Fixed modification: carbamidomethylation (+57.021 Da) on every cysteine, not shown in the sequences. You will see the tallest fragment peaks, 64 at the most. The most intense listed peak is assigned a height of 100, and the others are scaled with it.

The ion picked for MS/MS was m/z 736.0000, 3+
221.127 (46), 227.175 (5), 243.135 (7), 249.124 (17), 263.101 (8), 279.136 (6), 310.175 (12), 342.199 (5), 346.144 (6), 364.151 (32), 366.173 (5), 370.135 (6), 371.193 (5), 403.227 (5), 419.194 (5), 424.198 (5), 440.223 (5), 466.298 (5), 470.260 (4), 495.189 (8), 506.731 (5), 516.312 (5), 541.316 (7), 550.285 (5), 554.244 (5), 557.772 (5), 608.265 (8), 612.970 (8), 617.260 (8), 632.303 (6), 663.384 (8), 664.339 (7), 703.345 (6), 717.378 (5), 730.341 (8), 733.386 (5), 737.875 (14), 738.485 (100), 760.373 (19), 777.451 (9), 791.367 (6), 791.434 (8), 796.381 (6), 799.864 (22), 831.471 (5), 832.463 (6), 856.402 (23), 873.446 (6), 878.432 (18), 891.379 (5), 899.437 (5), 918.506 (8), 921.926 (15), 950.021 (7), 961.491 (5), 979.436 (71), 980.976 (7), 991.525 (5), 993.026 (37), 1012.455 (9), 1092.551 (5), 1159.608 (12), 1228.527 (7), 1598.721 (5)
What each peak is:
310.175,y2
554.244,y4
796.381,y6
1012.455,y8
506.731,y8(2+)
1228.527,y10
1598.721,y13
799.864,y13(2+)
856.402,y14(2+)
921.926,y15(2+)
979.436,y16(2+)
249.124,b2
364.151,b3
495.189,b4
221.127,a2
243.135,internal EI
263.101,internal FD
371.193,internal IQE
Peptide call: TFDMIQEISESENKEDYK, 99%
Error: -0.1 ppm | Matched intensity: 41% | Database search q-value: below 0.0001 | Neutral mass: 2204.978 Da | Residues whose order the peaks leave open: T1-F2, Q6-I8, S9-E10, S11-E12, N13-K14, E15-D16, Y17-K18

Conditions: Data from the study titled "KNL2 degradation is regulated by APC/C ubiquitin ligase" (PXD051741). This one is from Arabidopsis thaliana. Sample conditions: extract: IgG bead affinity purification, in-gel tryptic digest. Proteins were proteolysed with trypsin. MS/MS acquired on maXis.